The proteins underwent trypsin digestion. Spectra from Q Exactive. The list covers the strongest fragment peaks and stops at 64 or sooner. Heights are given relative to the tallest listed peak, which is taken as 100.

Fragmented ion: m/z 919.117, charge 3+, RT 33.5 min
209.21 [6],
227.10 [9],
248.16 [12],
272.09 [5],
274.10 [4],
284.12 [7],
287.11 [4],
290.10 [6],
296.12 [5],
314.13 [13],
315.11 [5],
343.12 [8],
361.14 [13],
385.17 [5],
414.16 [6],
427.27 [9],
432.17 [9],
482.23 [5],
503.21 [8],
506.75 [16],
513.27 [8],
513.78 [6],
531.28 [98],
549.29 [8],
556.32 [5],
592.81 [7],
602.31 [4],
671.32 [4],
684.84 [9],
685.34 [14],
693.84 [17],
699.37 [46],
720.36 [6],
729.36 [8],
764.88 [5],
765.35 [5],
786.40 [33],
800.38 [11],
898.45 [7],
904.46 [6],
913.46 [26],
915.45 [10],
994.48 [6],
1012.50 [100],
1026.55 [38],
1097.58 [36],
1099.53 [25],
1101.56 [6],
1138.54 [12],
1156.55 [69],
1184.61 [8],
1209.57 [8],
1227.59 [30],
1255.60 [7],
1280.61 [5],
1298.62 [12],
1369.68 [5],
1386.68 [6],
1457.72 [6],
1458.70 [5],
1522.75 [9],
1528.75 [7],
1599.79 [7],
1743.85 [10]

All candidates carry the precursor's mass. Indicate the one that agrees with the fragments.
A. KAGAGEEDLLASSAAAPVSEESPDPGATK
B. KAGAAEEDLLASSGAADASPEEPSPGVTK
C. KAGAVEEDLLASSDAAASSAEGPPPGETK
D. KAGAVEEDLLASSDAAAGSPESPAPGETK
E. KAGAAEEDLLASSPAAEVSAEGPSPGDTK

Choice D (KAGAVEEDLLASSDAAAGSPESPAPGETK).

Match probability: 0.99
Assignments: 227.10: PE internal | 248.16: y2 | 272.09: SSD-18 internal | 274.10: SDA internal | 284.12: PGE internal | 290.10: SSD internal | 296.12: SPE-18 internal | 314.13: SPE internal | 361.14: ASSD internal | 385.17: ESPA internal | 427.27: b5 | 482.23: PESPA internal | 506.75: y10^2 | 513.27: y5-18 | 513.78: b10^2 | 531.28: y5 | 549.29: b11^2 | 592.81: b12^2 | 684.84: b14-18^2 | 685.34: b14-18^2+i | 693.84: b14^2 | 699.37: y7 | 720.36: b15-18^2 | 729.36: b15^2 | 764.88: b16^2 | 786.40: y8 | 800.38: b8 | 913.46: b9 | 915.45: y9 | 994.48: y10-18 | 1012.50: y10 | 1026.55: b10 | 1097.58: b11 | 1099.53: y11 | 1138.54: y12-18 | 1156.55: y12 | 1184.61: b12 | 1209.57: y13-18 | 1227.59: y13 | 1280.61: y14-18 | 1298.62: y14 | 1386.68: b14 | 1457.72: b15 | 1528.75: b16 | 1599.79: b17 | 1743.85: b19